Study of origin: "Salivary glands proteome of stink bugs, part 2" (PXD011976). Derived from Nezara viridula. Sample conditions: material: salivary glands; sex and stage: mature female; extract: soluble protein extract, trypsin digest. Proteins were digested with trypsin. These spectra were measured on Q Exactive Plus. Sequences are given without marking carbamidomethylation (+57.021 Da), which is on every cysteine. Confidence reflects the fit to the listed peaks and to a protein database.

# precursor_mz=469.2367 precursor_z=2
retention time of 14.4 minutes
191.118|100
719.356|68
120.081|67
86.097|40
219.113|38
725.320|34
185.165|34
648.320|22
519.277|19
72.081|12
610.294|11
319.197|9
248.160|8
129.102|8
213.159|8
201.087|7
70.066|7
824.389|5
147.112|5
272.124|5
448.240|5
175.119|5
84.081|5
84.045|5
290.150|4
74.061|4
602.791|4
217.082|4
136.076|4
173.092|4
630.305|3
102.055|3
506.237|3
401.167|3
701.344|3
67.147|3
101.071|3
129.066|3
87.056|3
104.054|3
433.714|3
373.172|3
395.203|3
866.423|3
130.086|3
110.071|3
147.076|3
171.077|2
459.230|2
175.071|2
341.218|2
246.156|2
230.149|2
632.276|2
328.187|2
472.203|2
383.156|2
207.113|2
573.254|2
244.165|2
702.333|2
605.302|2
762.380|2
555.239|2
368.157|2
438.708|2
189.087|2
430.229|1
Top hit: AFAEAEATK
Conf.: very strong
Chemical formula: C41H64N10O15
Mass error: +3.8 ppm
Share of listed intensity explained: 65%
Cleavages seen: 8 of 8
Protein match: transketolase (NEZAVI_LOCUS4462, A0A9P0EC84)
Stretches of unproven order: none
Fragment annotation: 191.118 is a2, 719.356 is y7, 120.081 is F immonium, 219.113 is b2, 648.320 is y6, 519.277 is y5, 319.197 is y3, 248.160 is y2, 129.102 is y1-H2O, 201.087 is int(AE), 147.112 is y1, 272.124 is int(AEA), 448.240 is y4, 84.081 is K-NH3 immonium, 84.045 is E-H2O immonium, 290.150 is b3, 74.061 is T immonium, 173.092 is int(AT), 630.305 is y6-H2O, 102.055 is E immonium, 401.167 is int(AEAE), 701.344 is y7-H2O, 433.714 is y8++, 373.172 is int(AEAT), 866.423 is y8, 130.086 is y1-NH3, 230.149 is y2-H2O, 702.333 is y7-NH3, 430.229 is y4-H2O